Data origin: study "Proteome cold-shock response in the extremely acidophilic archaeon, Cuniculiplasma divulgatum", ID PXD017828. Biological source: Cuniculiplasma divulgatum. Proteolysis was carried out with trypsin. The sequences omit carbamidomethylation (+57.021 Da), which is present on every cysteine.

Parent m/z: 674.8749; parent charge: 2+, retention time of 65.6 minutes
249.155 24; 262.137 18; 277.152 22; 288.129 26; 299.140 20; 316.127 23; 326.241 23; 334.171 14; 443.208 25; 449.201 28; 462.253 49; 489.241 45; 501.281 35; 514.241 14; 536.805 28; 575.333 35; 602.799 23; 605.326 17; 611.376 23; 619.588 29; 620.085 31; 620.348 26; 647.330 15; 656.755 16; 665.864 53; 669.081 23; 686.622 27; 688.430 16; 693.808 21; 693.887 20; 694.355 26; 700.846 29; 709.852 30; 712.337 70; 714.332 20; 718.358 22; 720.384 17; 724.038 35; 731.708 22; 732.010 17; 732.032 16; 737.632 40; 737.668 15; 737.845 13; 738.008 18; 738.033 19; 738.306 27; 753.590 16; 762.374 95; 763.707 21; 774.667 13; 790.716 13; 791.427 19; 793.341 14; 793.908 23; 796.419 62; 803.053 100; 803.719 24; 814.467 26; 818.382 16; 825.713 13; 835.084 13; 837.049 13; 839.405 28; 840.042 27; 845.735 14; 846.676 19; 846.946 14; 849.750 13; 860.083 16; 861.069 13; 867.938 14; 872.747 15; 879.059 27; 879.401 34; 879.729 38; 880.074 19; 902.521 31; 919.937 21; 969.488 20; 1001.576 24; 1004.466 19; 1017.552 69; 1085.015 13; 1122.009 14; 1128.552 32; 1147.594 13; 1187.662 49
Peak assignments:
m/z 262.137: y2
m/z 720.384: y6
m/z 791.427: y7
m/z 501.281: y9²⁺
m/z 536.805: y10²⁺
m/z 277.152: b2
m/z 605.326: y5-H2O
m/z 249.155: a2
m/z 665.864: precursor-H2O²⁺
Interpretation: LYAPIAPFITDK [highly likely, 90%]
Modifications: none | Calculated mass: 1347.7438 Da | Mass error: -6.4 ppm | Share of listed intensity explained: 10% | Bonds covered: 5 of 11 | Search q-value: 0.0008 | Precursor neutral mass: 1347.735 Da | Order not fixed by the main ion series: L1-Y2, P4-I5, P7-T10, D11-K12